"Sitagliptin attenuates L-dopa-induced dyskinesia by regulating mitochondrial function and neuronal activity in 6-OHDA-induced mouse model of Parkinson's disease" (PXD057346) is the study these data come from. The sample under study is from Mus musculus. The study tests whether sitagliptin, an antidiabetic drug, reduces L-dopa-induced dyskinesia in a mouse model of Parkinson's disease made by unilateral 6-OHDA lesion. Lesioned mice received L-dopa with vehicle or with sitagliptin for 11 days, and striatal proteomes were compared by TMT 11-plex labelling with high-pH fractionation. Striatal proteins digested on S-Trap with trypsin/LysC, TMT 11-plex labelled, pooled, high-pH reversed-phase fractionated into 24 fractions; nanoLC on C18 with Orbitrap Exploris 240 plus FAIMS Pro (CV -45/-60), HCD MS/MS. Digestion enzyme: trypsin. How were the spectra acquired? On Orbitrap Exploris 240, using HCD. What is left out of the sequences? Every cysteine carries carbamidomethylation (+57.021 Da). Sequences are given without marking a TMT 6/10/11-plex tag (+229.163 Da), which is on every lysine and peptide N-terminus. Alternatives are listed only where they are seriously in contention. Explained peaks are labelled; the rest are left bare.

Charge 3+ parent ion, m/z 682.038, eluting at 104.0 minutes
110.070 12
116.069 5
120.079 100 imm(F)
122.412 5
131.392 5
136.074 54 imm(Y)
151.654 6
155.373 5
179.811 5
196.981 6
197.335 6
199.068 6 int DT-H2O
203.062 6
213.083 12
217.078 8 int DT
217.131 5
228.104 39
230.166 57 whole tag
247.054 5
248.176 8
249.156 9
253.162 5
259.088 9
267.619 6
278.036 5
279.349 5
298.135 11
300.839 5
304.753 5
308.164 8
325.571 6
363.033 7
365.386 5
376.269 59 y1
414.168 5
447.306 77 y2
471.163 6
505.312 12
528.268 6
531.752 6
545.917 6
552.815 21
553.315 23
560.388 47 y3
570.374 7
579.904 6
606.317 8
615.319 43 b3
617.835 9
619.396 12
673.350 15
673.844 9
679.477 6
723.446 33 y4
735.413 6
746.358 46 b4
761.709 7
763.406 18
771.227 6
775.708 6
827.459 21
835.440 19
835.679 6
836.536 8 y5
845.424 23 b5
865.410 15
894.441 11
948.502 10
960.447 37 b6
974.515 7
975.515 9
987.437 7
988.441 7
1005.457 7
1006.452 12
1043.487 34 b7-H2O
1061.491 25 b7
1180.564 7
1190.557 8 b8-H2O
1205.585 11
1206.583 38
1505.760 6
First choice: QQEMVDTFLYLAK
Assignment confidence: confident
Also possible: nothing close
Molecular formula: C88[13C]8H152N18[15N]2O26S; Bond coverage: 10 of 12; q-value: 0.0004; Source protein: Tetratricopeptide repeat protein 8 (Ttc8, Q8VD72); Position in protein: 254-266; Species: Mus musculus; Order not fixed by the main ion series: Q1-E3